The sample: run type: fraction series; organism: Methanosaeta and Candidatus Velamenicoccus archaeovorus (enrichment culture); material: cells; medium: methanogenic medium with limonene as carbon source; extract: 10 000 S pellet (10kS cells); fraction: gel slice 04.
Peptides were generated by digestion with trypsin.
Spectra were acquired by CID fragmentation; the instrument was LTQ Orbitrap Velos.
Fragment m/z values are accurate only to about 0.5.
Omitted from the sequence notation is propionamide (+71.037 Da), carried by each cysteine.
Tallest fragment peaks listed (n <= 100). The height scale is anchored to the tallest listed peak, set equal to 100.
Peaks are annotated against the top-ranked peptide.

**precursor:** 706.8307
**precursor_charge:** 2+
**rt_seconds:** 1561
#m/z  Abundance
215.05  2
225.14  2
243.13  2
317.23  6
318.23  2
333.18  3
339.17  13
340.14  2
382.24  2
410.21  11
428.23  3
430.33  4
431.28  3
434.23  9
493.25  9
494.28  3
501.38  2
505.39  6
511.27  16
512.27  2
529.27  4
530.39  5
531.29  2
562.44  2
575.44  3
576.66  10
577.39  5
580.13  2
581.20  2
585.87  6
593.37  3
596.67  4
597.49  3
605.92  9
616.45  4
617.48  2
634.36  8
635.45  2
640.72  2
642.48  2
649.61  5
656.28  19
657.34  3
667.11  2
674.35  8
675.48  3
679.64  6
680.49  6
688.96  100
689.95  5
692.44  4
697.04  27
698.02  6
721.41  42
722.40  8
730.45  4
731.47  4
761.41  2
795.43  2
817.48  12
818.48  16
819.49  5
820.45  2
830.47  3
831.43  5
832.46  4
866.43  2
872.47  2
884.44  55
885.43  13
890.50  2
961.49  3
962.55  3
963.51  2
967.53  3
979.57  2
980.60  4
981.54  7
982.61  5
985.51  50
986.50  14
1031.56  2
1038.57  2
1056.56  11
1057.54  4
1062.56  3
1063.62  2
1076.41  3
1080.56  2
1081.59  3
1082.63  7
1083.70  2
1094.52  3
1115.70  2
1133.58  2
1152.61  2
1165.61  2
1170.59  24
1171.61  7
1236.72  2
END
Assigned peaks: 333.18 is y3, 434.23 is y4, 505.39 is y5, 634.36 is y6, 721.41 is y7, 884.44 is y8, 985.51 is y9, 493.25 is y9(2+), 1056.56 is y10, 1170.59 is y11, 585.87 is y11(2+), 428.23 is b4, 529.27 is b5, 692.44 is b6, 1080.56 is b10, 866.43 is y8-H2O, 967.53 is y9-H2O, 1038.57 is y10-H2O, 1152.61 is y11-H2O, 225.14 is b2-H2O, 339.17 is b3-H2O, 410.21 is b4-H2O, 511.27 is b5-H2O, 674.35 is b6-H2O, 761.41 is b7-H2O, 961.49 is b9-H2O, 1062.56 is b10-H2O, 1133.58 is b11-H2O, 501.38 is a5, 635.45 is y6 13C, 722.40 is y7 13C, 885.43 is y8 13C, 986.50 is y9 13C, 1057.54 is y10 13C, 1063.62 is b10-H2O 13C, 1171.61 is y11 13C
Matches:
  EINATYSEATADK: 0.99
Formula: C59H93N15O25
Precursor mass error: +0.1 ppm
Intensity explained: 48%
Cleavages seen: 9 of 12
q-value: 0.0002
Precursor neutral mass: 1411.647 Da
Order taken from the database: E1-I2, A11-K13